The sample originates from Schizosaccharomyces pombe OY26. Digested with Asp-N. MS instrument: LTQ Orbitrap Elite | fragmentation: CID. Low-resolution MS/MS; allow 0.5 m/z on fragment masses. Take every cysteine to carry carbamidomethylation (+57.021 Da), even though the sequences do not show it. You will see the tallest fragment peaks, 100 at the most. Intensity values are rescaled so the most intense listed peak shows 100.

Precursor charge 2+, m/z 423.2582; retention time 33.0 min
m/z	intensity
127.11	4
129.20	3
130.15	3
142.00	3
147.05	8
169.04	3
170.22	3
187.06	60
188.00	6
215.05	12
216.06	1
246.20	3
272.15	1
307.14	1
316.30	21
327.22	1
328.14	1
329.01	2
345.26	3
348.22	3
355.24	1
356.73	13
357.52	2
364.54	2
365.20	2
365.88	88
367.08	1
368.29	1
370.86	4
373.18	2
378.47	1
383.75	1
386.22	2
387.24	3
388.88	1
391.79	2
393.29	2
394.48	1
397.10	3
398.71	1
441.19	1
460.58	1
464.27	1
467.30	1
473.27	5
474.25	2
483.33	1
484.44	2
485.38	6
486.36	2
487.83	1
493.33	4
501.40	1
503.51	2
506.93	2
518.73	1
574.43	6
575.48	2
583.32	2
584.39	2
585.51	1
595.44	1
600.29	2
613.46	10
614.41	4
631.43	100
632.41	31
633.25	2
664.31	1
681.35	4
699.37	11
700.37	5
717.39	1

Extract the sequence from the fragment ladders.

Precursor (2+) at m/z 423.2582: neutral mass 844.502 Da.

Start at 19.018 (water plus a proton) and follow the y series from the C-terminus:
y1 147.05: +128.03 = K/Q
y2 246.20: +99.15 = V
y3 345.26: +99.06 = V
y5 574.43: +229.17 = possibly D + N, or K/Q + T (order not shown)
y6 631.43: +57.00 = G
Subtracting the last y ion from MH+: 214.08 = possibly D + V, or L/I + T (order not shown)

We read the b series from the N-terminus, starting from a proton (1.007):
b2 215.05: +214.04 = possibly D + V, or L/I + T (order not shown)
b4 373.18: +158.13 = possibly A + S, or G + T (order not shown)
b6 600.29: +227.11 = possibly A + R, or K/Q + V, or L/I + N (order not shown)
b7 699.37: +99.08 = V
Spacing between the final b ion and MH+ minus water: 128.13 = K/Q

b 373.18 plus y 574.43 differs from the neutral mass plus two protons by 101.09 = T
b 373.18 plus y 345.26 differs from the neutral mass plus two protons by 128.08 = K/Q

The steps fix <gap 214.04>GT(K/Q)VV(K/Q), where a mass stands for residues that they leave open.

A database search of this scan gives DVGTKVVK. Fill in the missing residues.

The gap of 214.04 is DV, calculated 214.095.
The whole peptide comes to 844.502 Da, against 844.502 measured.

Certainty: very high
Labelled peaks: y1+ (147.05) | a2+ (187.06) | b2+ (215.05) | y2+ (246.20) | y6++ (316.30) | y3+ (345.26) | y7-H2O++ (356.73) | y7++ (365.88) | b4+ (373.18) | y5+ (574.43) | y5+ iso1 (575.48) | b6+ (600.29) | y6-H2O+ (613.46) | y6+ (631.43) | y6+ iso1 (632.41) | b7-H2O+ (681.35) | b7+ (699.37) | b7+ iso1 (700.37)